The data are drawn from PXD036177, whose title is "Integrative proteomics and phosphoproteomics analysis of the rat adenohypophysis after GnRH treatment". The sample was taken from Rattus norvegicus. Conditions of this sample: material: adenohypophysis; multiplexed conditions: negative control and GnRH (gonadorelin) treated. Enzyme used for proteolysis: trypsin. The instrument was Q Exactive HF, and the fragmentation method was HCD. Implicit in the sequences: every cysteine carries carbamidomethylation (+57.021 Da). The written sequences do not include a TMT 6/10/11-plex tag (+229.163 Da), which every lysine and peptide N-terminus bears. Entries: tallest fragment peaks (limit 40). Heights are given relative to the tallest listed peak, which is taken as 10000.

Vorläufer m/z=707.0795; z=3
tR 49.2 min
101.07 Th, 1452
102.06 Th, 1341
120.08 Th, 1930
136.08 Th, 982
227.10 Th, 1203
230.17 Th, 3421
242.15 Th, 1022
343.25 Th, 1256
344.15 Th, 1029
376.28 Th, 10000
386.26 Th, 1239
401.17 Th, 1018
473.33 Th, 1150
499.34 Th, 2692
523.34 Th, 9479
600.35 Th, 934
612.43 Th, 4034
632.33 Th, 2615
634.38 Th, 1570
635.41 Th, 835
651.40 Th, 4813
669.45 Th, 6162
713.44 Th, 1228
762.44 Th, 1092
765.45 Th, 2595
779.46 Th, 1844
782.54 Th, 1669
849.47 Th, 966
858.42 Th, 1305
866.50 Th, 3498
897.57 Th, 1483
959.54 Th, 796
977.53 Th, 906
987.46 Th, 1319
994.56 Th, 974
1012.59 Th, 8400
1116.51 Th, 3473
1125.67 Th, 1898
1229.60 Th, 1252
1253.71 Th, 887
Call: GVLLGIDDLQTNQFK
ID confidence: 99%
Mods: only the fixed ones | Precursor mass error: +3.6 ppm | Bond coverage: 13 of 14 | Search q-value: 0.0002 | Taxon: Rattus norvegicus
Matched peaks: immonium Q at 101.07, immonium F at 120.08, intact tag at 230.17, LQ internal at 242.15, y1 at 376.28, b2 at 386.26, GIDD internal at 401.17, b3 at 499.34, y2 at 523.34, b4 at 612.43, y3-17 at 634.38, y3 at 651.40, b5 at 669.45, y4 at 765.45, b6 at 782.54, y5-17 at 849.47, y5 at 866.50, b7 at 897.57, y6-17 at 977.53, y6 at 994.56, b8 at 1012.59, b9 at 1125.67